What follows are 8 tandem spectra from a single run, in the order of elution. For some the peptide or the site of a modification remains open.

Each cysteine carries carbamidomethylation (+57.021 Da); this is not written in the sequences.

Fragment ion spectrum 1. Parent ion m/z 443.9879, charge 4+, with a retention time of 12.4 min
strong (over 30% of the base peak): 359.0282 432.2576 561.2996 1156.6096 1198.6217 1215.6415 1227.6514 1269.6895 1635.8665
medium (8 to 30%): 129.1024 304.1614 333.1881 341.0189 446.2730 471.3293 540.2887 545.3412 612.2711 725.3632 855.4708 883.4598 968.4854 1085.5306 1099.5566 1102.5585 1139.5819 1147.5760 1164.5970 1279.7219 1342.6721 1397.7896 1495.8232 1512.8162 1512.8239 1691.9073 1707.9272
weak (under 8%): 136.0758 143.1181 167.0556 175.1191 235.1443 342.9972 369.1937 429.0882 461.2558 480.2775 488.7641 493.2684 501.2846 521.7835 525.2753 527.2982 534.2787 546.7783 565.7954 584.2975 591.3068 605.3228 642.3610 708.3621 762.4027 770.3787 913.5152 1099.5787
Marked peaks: y10 (1269.69), y9 (1156.61), y3 (432.26), y4 (545.34), b10-64 (1164.60), y11 (1397.79), y2 (304.16), y9-17 (1139.58), y12 (1512.82), y1 (175.12), y8^2 (521.78), y5-18 (642.36), y7 (913.52)
Suggested sequence: M(+15.99)LDKLNERPDLKER - 0.99
Modified residues: oxidation on M1; Molecular formula: C74H129N23O25S; Mass error: -1.4 ppm; Matched intensity: 26%

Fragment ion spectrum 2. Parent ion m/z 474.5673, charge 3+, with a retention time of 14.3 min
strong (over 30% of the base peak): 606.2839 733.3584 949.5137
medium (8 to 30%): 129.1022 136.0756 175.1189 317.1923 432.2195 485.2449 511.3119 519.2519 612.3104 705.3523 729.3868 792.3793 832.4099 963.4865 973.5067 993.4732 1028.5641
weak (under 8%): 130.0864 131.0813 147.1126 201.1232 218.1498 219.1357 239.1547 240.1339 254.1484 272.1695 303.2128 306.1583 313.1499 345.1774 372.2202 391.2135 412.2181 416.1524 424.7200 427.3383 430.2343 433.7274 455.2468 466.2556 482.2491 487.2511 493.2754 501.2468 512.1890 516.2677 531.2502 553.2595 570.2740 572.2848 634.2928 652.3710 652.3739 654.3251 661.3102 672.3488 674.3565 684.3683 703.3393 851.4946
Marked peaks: y6 (606.28), y5 (519.25), y8 (792.38), y3 (317.19), y1 (175.12), y7 (705.35), y4 (432.22), b5-18 (412.22), b4-18 (313.15), b5 (430.23), y5-18 (501.25), a2 (131.08)
Suggested sequence: SATAVAESVSSDAAR - 0.99
Modified residues: none; Molecular formula: C56H96N18O25; Mass error: +0.5 ppm; Matched intensity: 37%

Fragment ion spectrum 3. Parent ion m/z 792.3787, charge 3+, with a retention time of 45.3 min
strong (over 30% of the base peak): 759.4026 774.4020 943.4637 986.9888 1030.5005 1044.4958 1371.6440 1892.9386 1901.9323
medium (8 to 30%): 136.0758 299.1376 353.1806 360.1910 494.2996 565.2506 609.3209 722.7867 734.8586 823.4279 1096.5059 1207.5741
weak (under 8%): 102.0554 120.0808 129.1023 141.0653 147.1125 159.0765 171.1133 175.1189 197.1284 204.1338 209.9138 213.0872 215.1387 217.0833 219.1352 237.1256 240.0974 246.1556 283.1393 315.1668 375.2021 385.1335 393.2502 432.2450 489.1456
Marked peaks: y19 (1901.93), y21^2 (1030.50), y20^2 (986.99), y15^2 (823.43), y4 (432.25), y3-18 (315.17), b4-18 (385.13), y2 (204.13), y1-18 (129.10), y1 (147.11), a2 (159.08), immonium E (102.06)
Suggested sequence: ADESAGGAAADKEAEELAKEVEGK - 0.90
Modified residues: none; Molecular formula: C97H159N27O42; Mass error: +0.3 ppm; Matched intensity: 33%

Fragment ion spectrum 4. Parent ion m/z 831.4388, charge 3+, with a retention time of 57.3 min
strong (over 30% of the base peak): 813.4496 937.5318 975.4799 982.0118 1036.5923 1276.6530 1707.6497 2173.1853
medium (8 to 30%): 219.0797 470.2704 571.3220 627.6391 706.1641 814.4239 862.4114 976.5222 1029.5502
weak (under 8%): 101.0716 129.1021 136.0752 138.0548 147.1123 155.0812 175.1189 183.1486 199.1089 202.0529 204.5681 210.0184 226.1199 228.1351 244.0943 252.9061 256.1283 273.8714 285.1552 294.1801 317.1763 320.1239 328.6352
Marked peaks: y20 (2173.19), y18^2 (982.01), y7 (813.45), y19-18^2 (1029.55), y8 (976.52), y5 (571.32), y4 (470.27), b2 (219.08), b3 (320.12), y1 (175.12), b2-64 (155.08), b3-64 (256.13), immonium Y (136.08)
Suggested sequence: AM(+15.99)TPLTGTVATTLNKYEITPTPR - 0.90
Modified residues: oxidation on M2; Molecular formula: C109H182N28O36S; Mass error: -1.9 ppm; Matched intensity: 38%

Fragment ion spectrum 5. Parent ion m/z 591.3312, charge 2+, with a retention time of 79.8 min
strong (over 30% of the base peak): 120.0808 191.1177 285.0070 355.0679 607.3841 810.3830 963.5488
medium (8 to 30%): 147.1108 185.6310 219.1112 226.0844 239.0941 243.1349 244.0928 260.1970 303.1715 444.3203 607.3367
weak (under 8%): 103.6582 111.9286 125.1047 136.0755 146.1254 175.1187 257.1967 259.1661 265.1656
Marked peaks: y8 (963.55), y5 (607.38), a2 (191.12), immonium F (120.08), y4 (444.32), y2 (260.20), int. NE (244.09), b2 (219.11), int. EL (243.13), y1 (147.11), immonium Y (136.08)
Suggested sequence: AFNELYALLK - 0.99
Modified residues: none; Molecular formula: C57H88N12O15; Mass error: -1.2 ppm; Matched intensity: 57%

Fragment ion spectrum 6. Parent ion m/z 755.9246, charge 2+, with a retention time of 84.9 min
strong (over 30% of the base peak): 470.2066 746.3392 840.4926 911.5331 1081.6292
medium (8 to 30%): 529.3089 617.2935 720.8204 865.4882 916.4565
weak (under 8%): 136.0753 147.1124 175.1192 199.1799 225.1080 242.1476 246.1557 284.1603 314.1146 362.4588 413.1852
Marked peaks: y8 (840.49), y11 (1081.63), y9 (911.53), y5 (529.31), int. GLA (242.15), y1 (175.12)
Suggested sequence: CVAVGLAPLTPGLSR - 0.90
Modified residues: only the fixed ones; Molecular formula: C66H115N19O19S; Mass error: +0.6 ppm; Matched intensity: 59%

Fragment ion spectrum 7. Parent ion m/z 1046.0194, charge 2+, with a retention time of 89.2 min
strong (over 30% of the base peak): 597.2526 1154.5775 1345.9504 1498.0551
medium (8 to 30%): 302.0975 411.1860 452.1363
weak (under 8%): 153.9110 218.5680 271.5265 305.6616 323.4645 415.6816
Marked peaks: y9 (1154.58), b6 (597.25), int. DEG (302.10), b4 (411.19)
Suggested sequence: (-17.03)-QALDEGLLNPEDYDFIKK - 0.60

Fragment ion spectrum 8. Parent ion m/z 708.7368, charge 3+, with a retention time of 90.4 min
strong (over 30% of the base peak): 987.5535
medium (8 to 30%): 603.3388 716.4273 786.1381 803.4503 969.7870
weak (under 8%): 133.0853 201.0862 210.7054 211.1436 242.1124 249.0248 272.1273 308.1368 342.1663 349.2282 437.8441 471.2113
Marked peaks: y9 (987.55), y7 (803.45), y6 (716.43), y5 (603.34), int. PL (211.14), b3-18 (242.11)
Suggested sequence: GTTVLSAPSPLLPSSLVELSR - 0.60

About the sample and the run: Material from Chlamydomonas reinhardtii was analysed. Sample conditions: material: cells, membrane-enriched pellet; treatment: UV-B; time: 16 h; medium: High Salt Medium. Enzymatic digestion was performed using trypsin. MS/MS acquired on Q Exactive HF.